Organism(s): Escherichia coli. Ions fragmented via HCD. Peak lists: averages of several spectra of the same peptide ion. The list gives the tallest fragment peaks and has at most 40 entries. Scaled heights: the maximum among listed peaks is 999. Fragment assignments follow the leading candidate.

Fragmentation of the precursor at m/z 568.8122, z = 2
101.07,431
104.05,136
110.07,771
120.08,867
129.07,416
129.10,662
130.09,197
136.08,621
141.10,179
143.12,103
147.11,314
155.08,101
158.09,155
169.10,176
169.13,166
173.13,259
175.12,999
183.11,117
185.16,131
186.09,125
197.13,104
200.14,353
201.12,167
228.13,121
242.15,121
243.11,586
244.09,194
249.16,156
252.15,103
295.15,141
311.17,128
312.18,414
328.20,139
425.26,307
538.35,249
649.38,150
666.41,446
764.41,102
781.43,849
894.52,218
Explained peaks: 175.12 -> y1 +R | 312.18 -> y2 +H | 425.26 -> y3 +I | 538.35 -> y4 +L | 666.41 -> y5 +Q | 781.43 -> y6 +D | 894.52 -> y7 +I | 129.07 -> b2 +GA | 243.11 -> b3 +N | 158.09 -> y1-NH3 | 295.15 -> y2-NH3 | 649.38 -> y5-NH3 | 764.41 -> y6-NH3 | 101.07 -> a2 | 186.09 -> int(AN) | 200.14 -> int(NI-CO) | 228.13 -> int(NI) | 242.15 -> int(QL) | 244.09 -> int(DQ) | 110.07 -> imm. H
Proposed peptide: GANIDQLIHR
Posterior probability: 0.99
Elemental formula: C48H81N17O15
Calculated monoisotopic mass: 1135.6098 Da
Explained intensity: 60%
Cleavages seen: 8 of 9
Taxon: Escherichia coli